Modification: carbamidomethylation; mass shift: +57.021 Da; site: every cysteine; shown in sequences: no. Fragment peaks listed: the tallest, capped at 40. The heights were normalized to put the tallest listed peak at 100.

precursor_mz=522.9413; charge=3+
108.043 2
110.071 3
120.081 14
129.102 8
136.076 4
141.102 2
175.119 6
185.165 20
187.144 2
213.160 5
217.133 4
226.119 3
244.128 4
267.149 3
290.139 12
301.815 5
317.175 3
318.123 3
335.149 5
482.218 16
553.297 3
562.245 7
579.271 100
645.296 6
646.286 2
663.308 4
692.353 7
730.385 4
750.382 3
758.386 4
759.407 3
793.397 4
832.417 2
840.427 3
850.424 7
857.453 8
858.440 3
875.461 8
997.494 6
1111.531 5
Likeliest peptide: VIDKNFGTLPFCR
Est. probability: 99%
Alternatives: none close
Formula: C71H111N19O19S; Share of listed intensity explained: 78%; Backbone bonds with an ion: 10 of 12; Source protein: Methionine aminopeptidase 2 (SMACR_05580, A0A8S8ZGL3); Residues: 365-377; Protein's organism: Sordaria macrospora; Order not shown by the fragments: V1-I2, D3-K4
Annotation: 120.081 is immonium F, 175.119 is y1, 185.165 is a2, 213.160 is b2, 244.128 is internal DK, 290.139 is y4²⁺, 318.123 is y2-NH3, 335.149 is y2, 482.218 is y3, 553.297 is b5-NH3, 562.245 is y4-NH3, 579.271 is y4, 692.353 is y5, 793.397 is y6, 832.417 is y7-H2O, 850.424 is y7, 857.453 is b8-H2O, 858.440 is b8-NH3, 875.461 is b8, 997.494 is y8, 1111.531 is y9

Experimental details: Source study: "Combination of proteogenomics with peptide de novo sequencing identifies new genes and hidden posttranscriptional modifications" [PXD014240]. The sample originates from Sordaria macrospora. Sample details: strain: R19027 (wild type); genotype: wild type; genome: PRJNA391581; material: mycelium; time: 7 days; medium: BMM liquid medium; method: trypsin digestion, pH 8. The protease here was trypsin.